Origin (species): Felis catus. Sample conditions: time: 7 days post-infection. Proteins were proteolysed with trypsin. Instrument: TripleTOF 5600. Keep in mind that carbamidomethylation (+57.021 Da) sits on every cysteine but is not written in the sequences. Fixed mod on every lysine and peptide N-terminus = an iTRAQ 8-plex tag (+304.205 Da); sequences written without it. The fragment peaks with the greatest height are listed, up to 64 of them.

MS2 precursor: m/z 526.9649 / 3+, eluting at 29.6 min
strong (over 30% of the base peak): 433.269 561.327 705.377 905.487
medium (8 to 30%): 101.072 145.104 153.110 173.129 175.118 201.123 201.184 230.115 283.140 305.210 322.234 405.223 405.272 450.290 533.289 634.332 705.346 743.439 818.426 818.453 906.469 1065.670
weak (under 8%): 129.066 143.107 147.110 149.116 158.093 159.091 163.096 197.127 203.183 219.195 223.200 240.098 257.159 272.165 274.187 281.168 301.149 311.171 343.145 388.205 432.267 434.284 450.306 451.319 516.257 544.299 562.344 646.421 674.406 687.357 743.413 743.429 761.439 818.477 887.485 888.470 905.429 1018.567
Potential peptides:
1. QQISLATQMVR - 0.99
Mods: only the fixed ones
Formula: C60[13C]7H119N20[15N]O20S
Calculated mass: 1577.8866 Da
Error: -8.7 ppm
Matched intensity: 68%
Taxon: Felis catus
Precursor neutral mass: 1577.873 Da
Interpreted peaks: 175.118 = y_1, 274.187 = y_2, 405.223 = y_3, 533.289 = y_4, 634.332 = y_5, 705.377 = y_6, 818.453 = y_7, 905.487 = y_8, 1018.567 = y_9, 433.269 = b_1, 561.327 = b_2, 674.406 = b_3, 761.439 = b_4, 158.093 = y_1-NH3, 257.159 = y_2-NH3, 388.205 = y_3-NH3, 516.257 = y_4-NH3, 687.357 = y_6-H2O, 887.485 = y_8-H2O, 888.470 = y_8-NH3, 544.299 = b_2-NH3, 743.439 = b_4-H2O, 405.272 = a_1, 646.421 = a_3, 173.129 = int IS-CO, 201.123 = int IS, 230.115 = int TQ, 283.140 = int ATQ-H2O, 301.149 = int ATQ, 101.072 = Imm-Q, 305.210 = intact tag